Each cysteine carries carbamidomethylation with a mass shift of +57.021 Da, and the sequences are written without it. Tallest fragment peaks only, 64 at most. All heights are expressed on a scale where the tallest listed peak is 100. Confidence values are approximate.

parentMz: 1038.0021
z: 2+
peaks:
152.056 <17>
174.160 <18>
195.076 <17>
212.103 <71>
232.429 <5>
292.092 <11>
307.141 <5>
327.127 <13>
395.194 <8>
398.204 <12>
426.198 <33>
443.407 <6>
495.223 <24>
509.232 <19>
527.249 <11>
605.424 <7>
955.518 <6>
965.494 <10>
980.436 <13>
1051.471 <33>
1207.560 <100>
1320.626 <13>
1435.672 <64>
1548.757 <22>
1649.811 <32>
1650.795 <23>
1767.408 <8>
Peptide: NPDVTIDIGVAEDQISTCK
P(correct): 99%
Formula: C86H143N23O34S; Calculated mass: 2073.9889 Da; Error: +0.4 ppm; Source protein: Mediator of RNA polymerase II transcription subunit 1.1 (sop-3, Q9N4G4); Organism: Caenorhabditis elegans; Order not fixed by the main ion series: N1-P2, D7-I8, G9-V10, E12-I15, S16-T17, C18-K19
Ions assigned:
| m/z | ion |
|---|---|
| 307.141 | y2 +CK |
| 495.223 | y4 +ST |
| 980.436 | y8 |
| 1051.471 | y9 +A |
| 1207.560 | y11 +GV |
| 1435.672 | y13 +DI |
| 1548.757 | y14 +I |
| 1649.811 | y15 +T |
| 212.103 | b2 +NP |
| 327.127 | b3 +D |
| 426.198 | b4 +V |
| 527.249 | b5 +T |
| 195.076 | b2-17 |
| 509.232 | b5-18 |
| 1650.795 | b16-17 |
| 398.204 | a4 |

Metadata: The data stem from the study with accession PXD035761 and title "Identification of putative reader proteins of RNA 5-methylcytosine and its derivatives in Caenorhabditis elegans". The sample under study is from Caenorhabditis elegans. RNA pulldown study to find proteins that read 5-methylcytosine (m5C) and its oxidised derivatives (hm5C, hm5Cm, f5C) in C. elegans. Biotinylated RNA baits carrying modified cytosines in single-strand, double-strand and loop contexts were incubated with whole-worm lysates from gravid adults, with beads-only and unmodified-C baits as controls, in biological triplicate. Conditions of this sample: material: whole worm lysate, RNA bait pulldown; time: gravid adult; medium: NGM plates with E. coli HB101. Protease for the digest: trypsin. These spectra were measured on Q Exactive. Fragment m/z values are singly charged equivalents where a charge could be assigned, and as recorded otherwise.